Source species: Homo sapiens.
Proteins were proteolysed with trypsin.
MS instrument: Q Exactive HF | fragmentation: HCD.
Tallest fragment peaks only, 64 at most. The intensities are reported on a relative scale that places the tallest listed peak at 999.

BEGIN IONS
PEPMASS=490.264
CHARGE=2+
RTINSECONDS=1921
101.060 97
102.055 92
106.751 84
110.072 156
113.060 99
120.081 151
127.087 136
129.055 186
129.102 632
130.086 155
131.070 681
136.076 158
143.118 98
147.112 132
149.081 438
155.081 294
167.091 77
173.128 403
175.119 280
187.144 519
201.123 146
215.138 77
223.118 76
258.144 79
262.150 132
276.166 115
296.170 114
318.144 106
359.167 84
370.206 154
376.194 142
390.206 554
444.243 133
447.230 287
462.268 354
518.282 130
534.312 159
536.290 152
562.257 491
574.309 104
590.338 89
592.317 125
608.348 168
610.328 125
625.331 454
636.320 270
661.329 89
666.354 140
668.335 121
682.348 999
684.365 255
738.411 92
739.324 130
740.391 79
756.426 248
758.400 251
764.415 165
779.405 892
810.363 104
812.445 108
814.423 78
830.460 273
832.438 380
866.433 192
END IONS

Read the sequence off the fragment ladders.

Precursor at m/z 490.264 and 2+, hence neutral mass 978.513 Da.

Here is the y series, read from the C-terminus and starting from water plus a proton (19.018):
y1 175.119: +156.101 = R
y2 276.166: +101.047 = T
y4 462.268: +186.102 = a gap, perhaps S + V
y5 625.331: +163.063 = Y
y6 682.348: +57.017 = G
y7 779.405: +97.057 = P
y8 866.433: +87.028 = S
The gap from the last y ion to the whole peptide (MH+) is 113.09, which corresponds to L/I

Sequence with mass gaps: LSPGY[186.102]TR. Any L could be I.

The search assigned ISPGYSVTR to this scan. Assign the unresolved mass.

The gap of 186.102 is SV, calculated 186.100.
The peptide's calculated mass is 978.513 Da.

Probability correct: 0.99
Assigned peaks: 136.076 immonium Y | 173.128 a2 | 175.119 y1 | 201.123 b2 | 276.166 y2 | 318.144 int(PGY) | 390.206 y7 2+ | 462.268 y4 | 625.331 y5 | 682.348 y6 | 779.405 y7 | 866.433 y8